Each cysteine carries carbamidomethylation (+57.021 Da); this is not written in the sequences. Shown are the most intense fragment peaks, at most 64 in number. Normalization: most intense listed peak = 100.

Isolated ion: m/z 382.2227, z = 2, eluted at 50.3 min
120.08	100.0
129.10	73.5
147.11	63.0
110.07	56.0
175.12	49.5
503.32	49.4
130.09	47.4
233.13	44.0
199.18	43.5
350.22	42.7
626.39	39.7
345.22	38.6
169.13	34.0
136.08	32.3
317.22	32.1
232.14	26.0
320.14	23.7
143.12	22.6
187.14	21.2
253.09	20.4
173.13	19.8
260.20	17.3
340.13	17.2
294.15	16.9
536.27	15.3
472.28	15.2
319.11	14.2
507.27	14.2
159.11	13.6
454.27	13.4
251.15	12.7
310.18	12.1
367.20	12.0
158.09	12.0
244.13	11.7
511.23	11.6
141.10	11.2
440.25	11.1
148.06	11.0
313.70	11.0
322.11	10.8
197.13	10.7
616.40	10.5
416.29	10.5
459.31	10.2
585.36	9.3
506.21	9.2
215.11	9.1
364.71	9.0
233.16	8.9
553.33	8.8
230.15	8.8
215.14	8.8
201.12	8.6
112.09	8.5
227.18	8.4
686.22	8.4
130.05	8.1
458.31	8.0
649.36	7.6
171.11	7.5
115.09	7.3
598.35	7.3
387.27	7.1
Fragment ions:
- y1, 147.11
- y2, 260.20
- y3, 317.22
- y4, 416.29
- y5, 503.32
- y6, 616.40
- y1-H2O, 129.10
- y1-NH3, 130.09
- b2-CH4SO, 197.13
- b5-CH4SO, 440.25
- b6-CH4SO, 553.33
- a2, 233.13
- prec-CH4SO²⁺, 350.22
- SVG internal, 244.13
Interpretation: M[+15.9949]ISVGLK
Conf.: 99%
Mods: oxidation on M1
Calculated monoisotopic mass: 762.4310 Da
Precursor error: -0.1 ppm
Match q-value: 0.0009
Organism: Dehalobacter restrictus
Neutral mass: 762.431 Da

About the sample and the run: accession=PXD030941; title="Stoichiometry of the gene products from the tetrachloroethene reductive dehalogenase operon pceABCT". Species sampled: Dehalobacter restrictus. Proteins were digested with trypsin. Fragmentation by HCD; spectra measured on Orbitrap Exploris 480.